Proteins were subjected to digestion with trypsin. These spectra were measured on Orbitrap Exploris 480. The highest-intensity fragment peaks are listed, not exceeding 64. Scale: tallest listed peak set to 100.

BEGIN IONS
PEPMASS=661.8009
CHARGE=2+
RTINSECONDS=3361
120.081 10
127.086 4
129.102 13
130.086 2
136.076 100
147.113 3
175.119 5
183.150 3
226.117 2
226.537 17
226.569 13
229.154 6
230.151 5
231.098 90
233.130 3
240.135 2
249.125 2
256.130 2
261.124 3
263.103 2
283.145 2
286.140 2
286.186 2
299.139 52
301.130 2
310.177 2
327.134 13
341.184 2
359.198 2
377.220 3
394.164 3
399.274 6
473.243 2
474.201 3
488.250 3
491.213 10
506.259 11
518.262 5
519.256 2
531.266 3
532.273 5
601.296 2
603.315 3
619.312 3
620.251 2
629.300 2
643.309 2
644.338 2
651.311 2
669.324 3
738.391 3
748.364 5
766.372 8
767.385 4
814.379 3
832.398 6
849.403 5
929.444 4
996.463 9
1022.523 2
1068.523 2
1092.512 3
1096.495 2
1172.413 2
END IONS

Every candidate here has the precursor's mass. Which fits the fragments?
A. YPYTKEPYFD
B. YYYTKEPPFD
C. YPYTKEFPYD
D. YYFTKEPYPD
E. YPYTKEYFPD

YYFTKEPYPD, candidate D. Totals of matched b and y ions: 1 for A, 2 for B, 3 for C, 12 for D and 3 for E.

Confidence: 99%
Fragment ions: 136.076 [Imm-Y]; 231.098 [y2]; 299.139 [a2]; 327.134 [b2]; 506.259 [FTKE internal]; 120.081 [Imm-F]; 491.213 [y4]; 996.463 [y8]; 832.398 [b6]; 748.364 [y6]; 518.262 [KEPY internal]; 849.403 [y7]; 230.151 [TK internal]; 929.444 [b7]; 261.124 [PY internal]; 1092.512 [b8]; 394.164 [y3]; 814.379 [b6-H2O]; 233.130 [PY-CO internal]; 377.220 [FTK internal]; 474.201 [b3]; 249.125 [FT internal]; 620.251 [y5]